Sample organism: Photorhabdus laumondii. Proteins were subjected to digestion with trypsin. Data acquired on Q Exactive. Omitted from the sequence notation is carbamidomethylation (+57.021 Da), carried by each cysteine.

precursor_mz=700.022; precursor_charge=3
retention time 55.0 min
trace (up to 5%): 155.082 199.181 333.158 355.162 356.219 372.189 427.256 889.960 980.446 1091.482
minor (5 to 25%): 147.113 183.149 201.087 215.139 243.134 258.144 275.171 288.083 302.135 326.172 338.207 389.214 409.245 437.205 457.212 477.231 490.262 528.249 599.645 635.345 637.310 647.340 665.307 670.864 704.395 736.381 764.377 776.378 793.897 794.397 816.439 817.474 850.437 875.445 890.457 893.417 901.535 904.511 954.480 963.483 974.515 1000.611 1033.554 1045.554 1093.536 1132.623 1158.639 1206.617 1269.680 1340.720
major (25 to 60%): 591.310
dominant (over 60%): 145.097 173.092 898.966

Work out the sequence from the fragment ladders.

The precursor ion at m/z 700.022 carries charge 3+, so its neutral mass is 2097.044 Da.

Starting from water plus a proton (19.018), the y series reads from the C-terminus:
y1 147.113: +128.095 = K
y2 275.171: +128.058 = Q
y3 389.214: +114.043 = N
y4 490.262: +101.048 = T
y5 591.310: +101.048 = T
y6 704.395: +113.085 = L/I
y7 817.474: +113.079 = L/I
y8 904.511: +87.037 = S
y9 1033.554: +129.043 = E
y10 1132.623: +99.069 = V
y11 1269.680: +137.057 = H
y12 1340.720: +71.040 = A
From: last y ion; to: whole peptide (MH+); difference: 757.33 = unidentified residues

b series, read from the N-terminus, beginning at a proton (1.007):
b2 173.092: +172.085 = a gap consistent with A + T
b3 302.135: +129.043 = E

b 302.135 plus y 1340.720 differs from the neutral mass plus two protons by 456.20 = unidentified residues

Sequence with mass gaps: (172.085 Da)E(456.20 Da)AHVESLLTTNQK. I and L are not distinguished.

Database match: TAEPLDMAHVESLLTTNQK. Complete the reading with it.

172.085: TA, 172.085 by calculation
456.20: PLDM, 456.204 by calculation
Whole peptide: calculated 2097.041 Da, measured 2097.044.

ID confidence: firm
Annotation:
m/z 145.097: a2+
m/z 147.113: y1+
m/z 155.082: b2-H2O+
m/z 173.092: b2+
m/z 201.087: int. AE
m/z 215.139: int. LT
m/z 258.144: y2-NH3+
m/z 275.171: y2+
m/z 302.135: b3+
m/z 326.172: int. PLD
m/z 372.189: y3-NH3+
m/z 389.214: y3+
m/z 409.245: y7++
m/z 457.212: int. PLDM
m/z 490.262: y4+
m/z 528.249: int. PLDMA
m/z 591.310: y5+
m/z 599.645: y16+++
m/z 635.345: y11++
m/z 665.307: int. PLDMAH
m/z 670.864: y12++
m/z 704.395: y6+
m/z 736.381: y13++
m/z 793.897: y14++
m/z 794.397: y14++ isotope
m/z 817.474: y7+
m/z 850.437: y15++
m/z 889.960: y16-H2O++
m/z 890.457: y16-NH3++
m/z 898.966: y16++
m/z 904.511: y8+
m/z 954.480: y17-H2O++
m/z 963.483: y17++
m/z 1033.554: y9+
m/z 1132.623: y10+
m/z 1269.680: y11+
m/z 1340.720: y12+